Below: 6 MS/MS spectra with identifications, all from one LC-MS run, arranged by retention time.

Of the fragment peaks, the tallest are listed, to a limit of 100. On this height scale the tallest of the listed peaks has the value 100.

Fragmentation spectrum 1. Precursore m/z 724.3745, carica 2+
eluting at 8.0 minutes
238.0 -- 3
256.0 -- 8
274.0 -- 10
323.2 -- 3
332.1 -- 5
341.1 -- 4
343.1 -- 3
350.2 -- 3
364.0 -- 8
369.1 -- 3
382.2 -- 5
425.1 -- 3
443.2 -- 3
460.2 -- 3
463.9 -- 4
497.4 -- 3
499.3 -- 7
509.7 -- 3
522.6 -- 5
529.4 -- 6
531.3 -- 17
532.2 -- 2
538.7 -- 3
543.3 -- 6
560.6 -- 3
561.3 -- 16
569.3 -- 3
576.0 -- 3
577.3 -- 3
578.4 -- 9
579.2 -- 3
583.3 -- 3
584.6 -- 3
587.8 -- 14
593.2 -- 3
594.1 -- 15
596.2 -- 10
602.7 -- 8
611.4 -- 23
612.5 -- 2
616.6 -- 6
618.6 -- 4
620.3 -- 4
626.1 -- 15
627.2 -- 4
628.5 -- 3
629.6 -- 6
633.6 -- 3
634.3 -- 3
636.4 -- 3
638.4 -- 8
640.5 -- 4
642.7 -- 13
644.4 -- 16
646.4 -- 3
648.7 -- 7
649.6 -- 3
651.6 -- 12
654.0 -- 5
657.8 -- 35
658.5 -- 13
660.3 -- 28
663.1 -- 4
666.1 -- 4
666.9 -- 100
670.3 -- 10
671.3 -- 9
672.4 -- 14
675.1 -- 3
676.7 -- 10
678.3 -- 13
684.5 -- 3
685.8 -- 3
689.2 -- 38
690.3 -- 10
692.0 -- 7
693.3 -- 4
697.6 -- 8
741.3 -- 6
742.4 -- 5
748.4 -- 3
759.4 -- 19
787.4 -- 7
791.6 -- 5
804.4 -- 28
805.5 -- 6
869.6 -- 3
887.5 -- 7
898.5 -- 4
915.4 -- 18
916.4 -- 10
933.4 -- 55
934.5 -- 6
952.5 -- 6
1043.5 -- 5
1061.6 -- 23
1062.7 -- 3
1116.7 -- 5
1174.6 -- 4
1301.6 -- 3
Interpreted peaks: {"256.0": "b3-H2O", "274.0": "b3", "332.1": "y3", "369.1": "b4-H2O", "460.2": "y4", "531.3": "y9^2", "543.3": "y5-H2O", "561.3": "y5", "644.4": "b6", "651.6": "b12^2", "657.8": "y12-H2O^2", "666.9": "y12^2", "672.4": "y6-NH3", "689.2": "y6", "690.3": "y6 isotope", "741.3": "b7-H2O", "759.4": "b7", "787.4": "y7-NH3", "804.4": "y7", "805.5": "y7 isotope", "887.5": "b8", "915.4": "y8-H2O", "933.4": "y8", "934.5": "y8 isotope", "1043.5": "y9-H2O", "1061.6": "y9", "1062.7": "y9 isotope", "1116.7": "b10", "1174.6": "y10", "1301.6": "b12"}
Sequence: DGTLKEDKTQGQK, confident
Bond coverage: 10 of 12
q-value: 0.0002
Protein: Microtubule-associated protein 1A (Map1a, Q9QYR6)
Residues: 1548-1560
Residues the ladder does not order: G2-T3, G11-Q12

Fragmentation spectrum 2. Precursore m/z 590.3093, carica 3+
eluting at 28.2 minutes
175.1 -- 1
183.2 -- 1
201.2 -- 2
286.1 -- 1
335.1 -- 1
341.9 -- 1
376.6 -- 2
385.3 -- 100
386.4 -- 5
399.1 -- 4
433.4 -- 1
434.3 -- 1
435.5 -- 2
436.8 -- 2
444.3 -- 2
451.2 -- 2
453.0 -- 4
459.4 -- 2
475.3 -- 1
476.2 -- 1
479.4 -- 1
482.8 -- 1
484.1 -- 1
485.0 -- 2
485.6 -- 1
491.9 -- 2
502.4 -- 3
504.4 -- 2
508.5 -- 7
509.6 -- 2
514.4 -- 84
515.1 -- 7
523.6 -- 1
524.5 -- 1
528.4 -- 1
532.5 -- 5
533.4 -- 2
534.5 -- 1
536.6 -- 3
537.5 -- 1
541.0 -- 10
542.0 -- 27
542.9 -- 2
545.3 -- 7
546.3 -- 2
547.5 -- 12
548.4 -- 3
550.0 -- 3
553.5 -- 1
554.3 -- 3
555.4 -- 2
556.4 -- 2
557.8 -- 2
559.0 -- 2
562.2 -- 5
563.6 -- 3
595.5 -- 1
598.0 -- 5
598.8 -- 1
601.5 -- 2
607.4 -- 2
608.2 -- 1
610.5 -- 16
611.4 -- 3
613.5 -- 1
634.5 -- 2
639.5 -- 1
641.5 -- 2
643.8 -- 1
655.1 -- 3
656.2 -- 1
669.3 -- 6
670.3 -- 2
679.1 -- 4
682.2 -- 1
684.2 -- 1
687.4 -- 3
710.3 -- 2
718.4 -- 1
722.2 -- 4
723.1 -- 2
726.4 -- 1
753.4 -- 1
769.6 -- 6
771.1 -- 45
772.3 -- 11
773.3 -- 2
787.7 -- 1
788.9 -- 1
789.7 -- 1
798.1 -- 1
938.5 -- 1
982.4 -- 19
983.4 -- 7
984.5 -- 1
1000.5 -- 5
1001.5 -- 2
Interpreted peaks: {"385.3": "y6^2", "444.3": "y3", "514.4": "y13^3", "542.0": "y9^2", "547.5": "y14^3", "556.4": "y4-NH3", "610.5": "y10^2", "669.3": "b6-H2O", "670.3": "b6-H2O isotope", "679.1": "y11^2", "687.4": "b6", "769.6": "y6", "771.1": "y13^2", "982.4": "b9-H2O", "983.4": "b9-H2O isotope", "1000.5": "b9", "1001.5": "b9 isotope"}
Sequence: EVPSHHPTDPVELRR, confident
Bond coverage: 7 of 14
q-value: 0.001
Residues the ladder does not order: P3-S4, P7-D9, P10-E12, L13-R15

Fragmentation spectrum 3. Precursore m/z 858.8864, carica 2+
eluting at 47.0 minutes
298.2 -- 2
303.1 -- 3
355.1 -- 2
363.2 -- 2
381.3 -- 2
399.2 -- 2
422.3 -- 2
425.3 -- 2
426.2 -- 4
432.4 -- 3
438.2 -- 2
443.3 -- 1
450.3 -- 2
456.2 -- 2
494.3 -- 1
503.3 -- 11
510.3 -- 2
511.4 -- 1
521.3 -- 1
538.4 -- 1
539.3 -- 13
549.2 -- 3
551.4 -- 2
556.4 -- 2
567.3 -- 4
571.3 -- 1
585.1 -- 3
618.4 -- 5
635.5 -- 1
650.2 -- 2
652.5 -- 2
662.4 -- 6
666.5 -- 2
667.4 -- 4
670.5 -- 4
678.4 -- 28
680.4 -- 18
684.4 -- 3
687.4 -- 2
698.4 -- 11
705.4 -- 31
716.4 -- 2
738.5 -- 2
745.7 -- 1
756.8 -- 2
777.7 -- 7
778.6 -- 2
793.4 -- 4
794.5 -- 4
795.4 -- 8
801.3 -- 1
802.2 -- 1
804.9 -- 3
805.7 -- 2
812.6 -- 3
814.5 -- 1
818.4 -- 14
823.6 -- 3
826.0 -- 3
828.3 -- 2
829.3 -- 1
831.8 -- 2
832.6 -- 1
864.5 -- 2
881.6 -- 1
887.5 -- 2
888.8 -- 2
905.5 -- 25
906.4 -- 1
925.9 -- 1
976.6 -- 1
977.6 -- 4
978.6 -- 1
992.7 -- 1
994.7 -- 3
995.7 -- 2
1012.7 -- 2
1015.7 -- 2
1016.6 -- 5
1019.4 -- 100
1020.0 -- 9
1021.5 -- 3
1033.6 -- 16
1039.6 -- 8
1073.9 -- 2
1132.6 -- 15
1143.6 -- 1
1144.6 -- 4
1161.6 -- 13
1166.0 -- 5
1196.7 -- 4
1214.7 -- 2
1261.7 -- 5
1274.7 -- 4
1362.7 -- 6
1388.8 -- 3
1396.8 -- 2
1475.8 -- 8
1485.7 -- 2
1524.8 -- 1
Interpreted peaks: {"456.2": "b5", "567.3": "b6-H2O", "670.5": "a7", "678.4": "y6", "680.4": "b7-H2O", "698.4": "b7", "793.4": "y7", "795.4": "b8", "905.5": "y8-NH3", "1019.4": "y9", "1021.5": "b10-H2O", "1039.6": "b10", "1132.6": "y10", "1261.7": "y11", "1362.7": "y12"}
Sequence: GPAETELPEDPSMMGR, confident
Bond coverage: 7 of 15
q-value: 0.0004
Residues the ladder does not order: G1-E4, P11-R16

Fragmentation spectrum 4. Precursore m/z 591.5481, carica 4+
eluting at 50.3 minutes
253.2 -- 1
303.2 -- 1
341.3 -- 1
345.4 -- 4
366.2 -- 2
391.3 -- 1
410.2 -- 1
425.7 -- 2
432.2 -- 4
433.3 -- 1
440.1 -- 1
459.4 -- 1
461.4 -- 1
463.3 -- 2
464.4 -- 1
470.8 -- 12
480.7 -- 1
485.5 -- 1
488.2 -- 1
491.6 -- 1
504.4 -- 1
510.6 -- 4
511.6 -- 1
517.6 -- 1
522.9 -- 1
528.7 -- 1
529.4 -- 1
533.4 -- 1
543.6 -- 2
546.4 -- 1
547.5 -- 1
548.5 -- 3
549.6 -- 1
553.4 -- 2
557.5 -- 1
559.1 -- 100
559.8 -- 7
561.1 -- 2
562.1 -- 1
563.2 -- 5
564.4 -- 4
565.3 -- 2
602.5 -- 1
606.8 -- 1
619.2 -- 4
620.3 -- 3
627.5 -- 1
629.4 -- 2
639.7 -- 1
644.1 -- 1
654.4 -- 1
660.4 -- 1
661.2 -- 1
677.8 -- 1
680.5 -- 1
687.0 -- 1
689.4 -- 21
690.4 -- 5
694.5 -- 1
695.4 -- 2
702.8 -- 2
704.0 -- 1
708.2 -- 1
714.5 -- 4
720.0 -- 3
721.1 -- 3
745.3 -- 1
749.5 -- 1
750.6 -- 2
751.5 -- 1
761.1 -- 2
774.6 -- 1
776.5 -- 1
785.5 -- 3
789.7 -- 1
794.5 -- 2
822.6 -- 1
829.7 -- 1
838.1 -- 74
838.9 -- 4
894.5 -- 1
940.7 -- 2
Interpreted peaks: {"345.4": "b6^2", "559.1": "y15^3", "689.4": "b6", "838.1": "y15^2"}
Sequence: HDPLLIPGNDQIDNMDSNVKK, confident
Bond coverage: 1 of 20
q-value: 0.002
Residues the ladder does not order: H1-I6, P7-K21

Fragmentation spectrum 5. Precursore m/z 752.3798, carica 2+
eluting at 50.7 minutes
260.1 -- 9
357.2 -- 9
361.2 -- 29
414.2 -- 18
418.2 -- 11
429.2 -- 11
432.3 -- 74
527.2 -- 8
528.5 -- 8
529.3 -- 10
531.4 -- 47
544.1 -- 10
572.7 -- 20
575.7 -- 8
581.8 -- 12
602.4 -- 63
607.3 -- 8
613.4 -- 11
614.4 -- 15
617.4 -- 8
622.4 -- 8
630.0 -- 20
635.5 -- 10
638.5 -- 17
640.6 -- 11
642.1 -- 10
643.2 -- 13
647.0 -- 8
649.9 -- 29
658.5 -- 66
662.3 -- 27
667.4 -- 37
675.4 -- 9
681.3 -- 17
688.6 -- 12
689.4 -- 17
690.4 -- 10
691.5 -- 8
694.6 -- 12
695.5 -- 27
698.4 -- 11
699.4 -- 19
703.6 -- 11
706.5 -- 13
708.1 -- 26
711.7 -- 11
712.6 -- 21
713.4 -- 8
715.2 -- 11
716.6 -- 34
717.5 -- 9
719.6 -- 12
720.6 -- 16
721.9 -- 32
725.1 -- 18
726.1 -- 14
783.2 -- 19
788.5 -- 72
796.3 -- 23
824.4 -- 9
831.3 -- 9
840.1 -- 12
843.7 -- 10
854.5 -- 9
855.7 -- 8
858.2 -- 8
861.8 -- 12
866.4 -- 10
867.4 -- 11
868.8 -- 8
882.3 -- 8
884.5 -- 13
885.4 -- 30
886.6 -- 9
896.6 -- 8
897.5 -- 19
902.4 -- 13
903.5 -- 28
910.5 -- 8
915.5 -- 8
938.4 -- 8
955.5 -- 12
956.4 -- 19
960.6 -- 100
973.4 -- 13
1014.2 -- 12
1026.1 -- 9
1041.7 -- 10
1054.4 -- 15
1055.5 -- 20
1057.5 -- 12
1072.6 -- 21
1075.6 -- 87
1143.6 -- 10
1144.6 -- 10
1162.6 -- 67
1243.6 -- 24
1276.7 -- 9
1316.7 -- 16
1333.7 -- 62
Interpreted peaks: {"260.1": "y2", "361.2": "y3", "429.2": "b5", "432.3": "y4", "527.2": "b6-NH3", "531.4": "y5", "544.1": "b6", "581.8": "y11^2", "602.4": "y6", "658.5": "y13-H2O^2", "667.4": "y13^2", "788.5": "y7", "884.5": "b9-H2O", "885.4": "b9-NH3", "902.4": "b9", "903.5": "y8", "955.5": "b10-H2O", "956.4": "b10-NH3", "960.6": "y9", "973.4": "b10", "1055.5": "b11-NH3", "1072.6": "b11", "1075.6": "y10", "1144.6": "y11-H2O", "1162.6": "y11", "1276.7": "y12", "1333.7": "y13"}
Sequence: AVGNSDGDWAVATLK, confident
Bond coverage: 12 of 14
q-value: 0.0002
Protein: Protein shisa-9 (Shisa9, Q9CZN4)
Residues: 281-295
Residues the ladder does not order: A1-V2, L14-K15

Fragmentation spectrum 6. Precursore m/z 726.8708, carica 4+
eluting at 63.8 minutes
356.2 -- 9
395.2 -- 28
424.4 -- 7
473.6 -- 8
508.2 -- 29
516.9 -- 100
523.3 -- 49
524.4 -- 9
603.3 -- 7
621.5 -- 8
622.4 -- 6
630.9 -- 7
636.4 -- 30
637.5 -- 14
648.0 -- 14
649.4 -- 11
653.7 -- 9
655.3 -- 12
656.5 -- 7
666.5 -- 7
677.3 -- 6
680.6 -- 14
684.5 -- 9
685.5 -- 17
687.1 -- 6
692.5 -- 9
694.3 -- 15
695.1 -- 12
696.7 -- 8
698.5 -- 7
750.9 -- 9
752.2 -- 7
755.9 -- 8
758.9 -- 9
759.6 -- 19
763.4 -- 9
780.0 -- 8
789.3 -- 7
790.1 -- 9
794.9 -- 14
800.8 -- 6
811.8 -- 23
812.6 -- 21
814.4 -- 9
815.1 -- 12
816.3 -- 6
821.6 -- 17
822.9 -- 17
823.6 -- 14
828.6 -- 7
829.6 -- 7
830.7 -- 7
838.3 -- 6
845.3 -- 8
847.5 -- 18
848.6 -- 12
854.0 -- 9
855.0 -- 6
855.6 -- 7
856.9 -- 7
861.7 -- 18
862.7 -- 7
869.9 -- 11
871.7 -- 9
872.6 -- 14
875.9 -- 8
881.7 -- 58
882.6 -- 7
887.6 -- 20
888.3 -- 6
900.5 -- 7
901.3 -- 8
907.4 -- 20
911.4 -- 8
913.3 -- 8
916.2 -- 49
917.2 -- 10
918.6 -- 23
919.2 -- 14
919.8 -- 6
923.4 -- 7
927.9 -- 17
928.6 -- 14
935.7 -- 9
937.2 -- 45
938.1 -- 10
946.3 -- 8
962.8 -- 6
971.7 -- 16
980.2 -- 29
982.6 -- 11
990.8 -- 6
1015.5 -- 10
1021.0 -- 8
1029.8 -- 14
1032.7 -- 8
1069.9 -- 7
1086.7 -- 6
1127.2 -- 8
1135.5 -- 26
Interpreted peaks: {"395.2": "y3", "516.9": "y9^2", "523.3": "y4", "524.4": "y4 isotope", "603.3": "b6-H2O", "636.4": "y5", "637.5": "y5 isotope", "758.9": "y13^2", "759.6": "b13^2", "821.6": "y7", "822.9": "y14^2", "847.5": "b8", "848.6": "b8 isotope", "872.6": "b15^2", "916.2": "y15^2", "918.6": "a9 or y8-NH3", "937.2": "b16^2", "980.2": "y16^2", "1015.5": "y9-NH3", "1029.8": "y17^2", "1032.7": "y9"}
Sequence: MLSSTTILVQWKEPEEPNGQIQGYR, confident
Bond coverage: 12 of 24
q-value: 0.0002
Residues the ladder does not order: M1-L8, P14-E15, P17-N18, G19-Q20, G23-R25

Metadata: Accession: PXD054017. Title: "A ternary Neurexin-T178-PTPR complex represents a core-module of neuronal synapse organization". The study's record names Mus musculus and Rattus norvegicus. Multi-epitope affinity purifications with many antibodies against synaptic proteins, using solubilized mouse brain membranes, were analysed by label-free MS to map trans-synaptic protein networks; IgG and target-knockout APs serve as negative controls. Knockdown of the tetraspanin T178B in cultured neurons tested its role in the Neurexin-T178-PTPR core module. Recorded for this sample: material: brain membrane fraction; treatment: affinity purification with anti-NRX1-3; method: Orbitrap Elite, CID top10. The protein sample was treated with trypsin for digestion. The experiment used CID for fragmentation. Expect fragment mass errors of up to 0.5 m/z.